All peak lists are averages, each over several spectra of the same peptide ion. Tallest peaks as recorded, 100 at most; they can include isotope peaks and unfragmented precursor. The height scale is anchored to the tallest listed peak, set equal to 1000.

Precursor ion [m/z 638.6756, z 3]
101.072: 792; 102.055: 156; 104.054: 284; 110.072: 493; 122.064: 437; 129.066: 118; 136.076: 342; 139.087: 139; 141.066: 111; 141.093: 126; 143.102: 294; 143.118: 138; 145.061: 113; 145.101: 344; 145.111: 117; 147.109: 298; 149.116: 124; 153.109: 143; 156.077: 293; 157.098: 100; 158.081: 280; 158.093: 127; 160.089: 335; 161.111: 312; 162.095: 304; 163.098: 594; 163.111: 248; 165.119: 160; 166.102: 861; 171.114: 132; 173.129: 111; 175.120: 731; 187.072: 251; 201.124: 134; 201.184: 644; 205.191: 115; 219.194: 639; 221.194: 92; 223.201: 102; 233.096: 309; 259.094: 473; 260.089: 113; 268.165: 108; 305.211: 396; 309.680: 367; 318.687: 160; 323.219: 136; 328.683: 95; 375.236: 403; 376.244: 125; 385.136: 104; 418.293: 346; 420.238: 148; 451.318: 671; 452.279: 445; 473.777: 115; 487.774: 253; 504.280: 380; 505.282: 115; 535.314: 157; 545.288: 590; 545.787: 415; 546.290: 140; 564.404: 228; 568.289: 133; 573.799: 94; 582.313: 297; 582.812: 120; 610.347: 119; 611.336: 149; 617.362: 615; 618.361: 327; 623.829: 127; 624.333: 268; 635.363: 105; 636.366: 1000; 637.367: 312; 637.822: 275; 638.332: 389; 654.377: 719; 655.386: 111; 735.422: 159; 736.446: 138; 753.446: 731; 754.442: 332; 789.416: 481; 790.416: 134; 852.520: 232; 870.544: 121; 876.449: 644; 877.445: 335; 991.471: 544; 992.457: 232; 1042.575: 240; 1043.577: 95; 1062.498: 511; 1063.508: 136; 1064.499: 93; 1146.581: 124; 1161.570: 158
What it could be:
  [iTRAQ8plex]-FTTVVADSGDIESIR (prob. 99%)
Mods: an iTRAQ 8-plex tag on the N-terminus | Chemical formula: C76[13C]7H136N21[15N]O29 | Share of listed intensity explained: 38% | Cleavages seen: 11 of 14 | Protein: Transaldolase A (talA, P0A867) | Residues: 10-24 | Species: Escherichia coli | Residues the ladder does not order: G9-D10, S13-I14
Marked peaks: 102.06 immonium E, 158.09 y1-NH3+, 175.12 y1+, 260.09 internal DSG, 305.21 cleaved tag, 375.24 y3+, 376.24 y3+ isotope, 452.28 b1+, 504.28 y4+, 505.28 y4+ isotope, 535.31 b2-H2O+, 617.36 y5+, 618.36 y5+ isotope, 636.37 b3-H2O+, 637.37 b3-H2O+ isotope, 654.38 b3+, 655.39 b3+ isotope, 735.42 b4-H2O+, 753.45 b4+, 754.44 b4+ isotope, 789.42 y7+, 790.42 y7+ isotope, 852.52 b5+, 876.45 y8+, 877.45 y8+ isotope, 991.47 y9+, 1062.50 y10+, 1063.51 y10+ isotope, 1064.50 y10+ 2nd isotope, 1161.57 y11+

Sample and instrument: organism=Escherichia coli. Frag. method: HCD.